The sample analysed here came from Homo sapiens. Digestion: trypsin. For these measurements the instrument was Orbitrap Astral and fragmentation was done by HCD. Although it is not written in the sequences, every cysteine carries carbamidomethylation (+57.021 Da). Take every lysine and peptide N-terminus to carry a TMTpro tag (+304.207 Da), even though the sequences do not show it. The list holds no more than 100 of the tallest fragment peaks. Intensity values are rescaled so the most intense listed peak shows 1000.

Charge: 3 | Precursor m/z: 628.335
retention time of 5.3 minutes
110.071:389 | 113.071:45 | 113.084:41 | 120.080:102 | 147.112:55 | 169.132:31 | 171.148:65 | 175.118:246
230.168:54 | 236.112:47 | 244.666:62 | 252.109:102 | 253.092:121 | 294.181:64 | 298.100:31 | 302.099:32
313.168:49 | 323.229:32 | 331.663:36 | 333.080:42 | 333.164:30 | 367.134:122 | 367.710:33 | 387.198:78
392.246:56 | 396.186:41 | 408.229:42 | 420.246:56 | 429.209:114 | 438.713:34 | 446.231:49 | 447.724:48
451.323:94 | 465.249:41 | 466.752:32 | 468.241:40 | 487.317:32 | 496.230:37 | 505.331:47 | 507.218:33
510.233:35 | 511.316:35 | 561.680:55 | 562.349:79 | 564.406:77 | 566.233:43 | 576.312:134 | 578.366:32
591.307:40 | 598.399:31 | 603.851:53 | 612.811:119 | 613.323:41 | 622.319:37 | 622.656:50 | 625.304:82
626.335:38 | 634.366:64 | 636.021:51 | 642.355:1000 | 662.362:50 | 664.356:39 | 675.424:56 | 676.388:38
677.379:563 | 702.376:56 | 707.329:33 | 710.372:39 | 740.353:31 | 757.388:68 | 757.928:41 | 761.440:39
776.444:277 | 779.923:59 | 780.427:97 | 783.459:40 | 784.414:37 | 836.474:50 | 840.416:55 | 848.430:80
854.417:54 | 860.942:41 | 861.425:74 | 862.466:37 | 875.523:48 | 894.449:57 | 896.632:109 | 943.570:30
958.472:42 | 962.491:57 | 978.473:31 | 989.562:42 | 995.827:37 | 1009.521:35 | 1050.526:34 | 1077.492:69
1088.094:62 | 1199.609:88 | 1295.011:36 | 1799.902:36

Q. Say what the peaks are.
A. 175.118 is y1 +R | 446.231 is y4 +VGD | 642.355 is y6 +PV | 757.388 is y7 +D | 894.449 is y8 +H | 447.724 is y8(2+) | 392.246 is b1 +S | 505.331 is b2 +I | 562.349 is b3 +G | 677.379 is b4 +D | 776.444 is b5 +V | 875.523 is b6 +V | 989.562 is b7 +N | 429.209 is y4-NH3 | 313.168 is y6-NH3(2+) | 740.353 is y7-NH3 | 438.713 is y8-H2O(2+) | 496.230 is y9-NH3(2+) | 487.317 is b2-H2O | 612.811 is b9-NH3(2+) | 710.372 is b11-H2O(2+) | 622.656 is parent-NH3(3+) | 252.109 is internal NH | 253.092 is internal HD | 367.134 is internal NHD | 468.241 is internal PVVGD | 110.071 is imm H

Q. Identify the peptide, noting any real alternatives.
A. {"SIGDVVNHDPVVGDR": "firm"}

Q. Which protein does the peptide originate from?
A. Glycogen phosphorylase, brain form (PYGB, P11216), residues 626 to 640.